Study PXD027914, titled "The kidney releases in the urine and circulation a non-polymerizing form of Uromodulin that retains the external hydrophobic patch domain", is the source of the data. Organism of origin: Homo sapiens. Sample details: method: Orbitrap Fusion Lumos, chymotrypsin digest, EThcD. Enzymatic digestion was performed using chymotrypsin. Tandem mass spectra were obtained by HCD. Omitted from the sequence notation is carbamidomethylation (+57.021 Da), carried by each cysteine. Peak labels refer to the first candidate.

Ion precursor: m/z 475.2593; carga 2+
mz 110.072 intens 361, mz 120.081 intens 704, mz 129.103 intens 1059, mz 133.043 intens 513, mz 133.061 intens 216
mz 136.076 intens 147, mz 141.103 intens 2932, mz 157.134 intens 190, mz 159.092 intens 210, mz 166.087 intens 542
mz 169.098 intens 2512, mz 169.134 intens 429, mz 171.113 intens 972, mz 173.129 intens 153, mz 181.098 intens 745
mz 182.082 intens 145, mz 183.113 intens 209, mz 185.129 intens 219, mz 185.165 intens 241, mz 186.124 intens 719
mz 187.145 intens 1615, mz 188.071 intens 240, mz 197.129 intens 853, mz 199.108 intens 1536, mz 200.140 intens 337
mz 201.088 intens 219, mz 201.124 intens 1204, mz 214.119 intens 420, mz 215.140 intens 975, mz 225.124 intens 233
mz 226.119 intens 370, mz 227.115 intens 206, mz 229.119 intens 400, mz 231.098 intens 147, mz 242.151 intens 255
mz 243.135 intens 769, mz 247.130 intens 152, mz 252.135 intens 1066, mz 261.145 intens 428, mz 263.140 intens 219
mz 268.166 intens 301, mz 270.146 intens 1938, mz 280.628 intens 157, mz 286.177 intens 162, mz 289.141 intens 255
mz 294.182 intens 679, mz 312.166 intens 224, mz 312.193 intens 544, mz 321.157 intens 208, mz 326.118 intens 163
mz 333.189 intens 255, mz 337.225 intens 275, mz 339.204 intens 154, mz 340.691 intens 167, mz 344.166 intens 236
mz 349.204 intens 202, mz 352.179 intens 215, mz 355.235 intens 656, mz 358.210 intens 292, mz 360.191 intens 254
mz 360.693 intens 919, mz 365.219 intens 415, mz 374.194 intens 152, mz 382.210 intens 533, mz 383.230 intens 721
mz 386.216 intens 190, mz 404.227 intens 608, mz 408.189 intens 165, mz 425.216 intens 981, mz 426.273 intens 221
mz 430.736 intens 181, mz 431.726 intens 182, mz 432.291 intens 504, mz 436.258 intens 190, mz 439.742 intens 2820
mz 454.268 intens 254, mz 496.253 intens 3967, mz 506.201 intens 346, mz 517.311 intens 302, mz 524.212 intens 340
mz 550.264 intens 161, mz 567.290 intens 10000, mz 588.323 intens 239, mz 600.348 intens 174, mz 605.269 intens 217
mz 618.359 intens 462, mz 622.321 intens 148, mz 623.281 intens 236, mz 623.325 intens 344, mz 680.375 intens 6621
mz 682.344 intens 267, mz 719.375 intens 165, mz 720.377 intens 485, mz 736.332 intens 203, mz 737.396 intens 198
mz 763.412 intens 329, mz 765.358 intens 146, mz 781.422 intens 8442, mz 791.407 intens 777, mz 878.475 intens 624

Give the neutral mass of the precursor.
From (m/z − 1.00728) × 2 we get 948.504 Da.

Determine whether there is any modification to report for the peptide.
No modification to report.

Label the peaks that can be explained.
Imm-Y 136.076
a2 141.103
int(LA-CO) 157.134
b2 169.098
int(PT-CO) 171.113
int(PT-H2O) 181.098
y1 182.082
int(LA) 185.129
int(TL-CO) 187.145
int(TL-H2O) 197.129
int(PT) 199.108
int(TL) 215.140
a3 242.151
b3-H2O 252.135
int(TLA-H2O) 268.166
b3 270.146
int(TLA) 286.177
int(PTL-H2O) 294.182
int(PTL) 312.193
y2-NH3 321.157
y6^2 340.691
a4 355.235
b4-H2O 365.219
y7-H2O^2 382.210
b4 383.230
int(AASR) 386.216
y3-NH3 408.189
y3 425.216
a5 426.273
y8-H2O^2 430.736
b5-H2O 436.258
y8^2 439.742
b5 454.268
y4 496.253
y5-NH3 550.264
y5 567.290
y6 680.375
y7-H2O 763.412
y7 781.422
y8 878.475

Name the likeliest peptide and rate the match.
1. APTLAASRY	0.99

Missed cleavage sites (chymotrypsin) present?
1 (after L4).

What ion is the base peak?
m/z 567.290 is labelled y5, which refers to the last 5 residues (AASRY), charge 1+.

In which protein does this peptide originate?
Complement C4-A (C4A, P0C0L4), residues 1019 to 1027 (not unique: other genes encoding it, 1).

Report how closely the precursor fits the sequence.
m/z calculated: 475.2587. Resulting error: +1.2 ppm.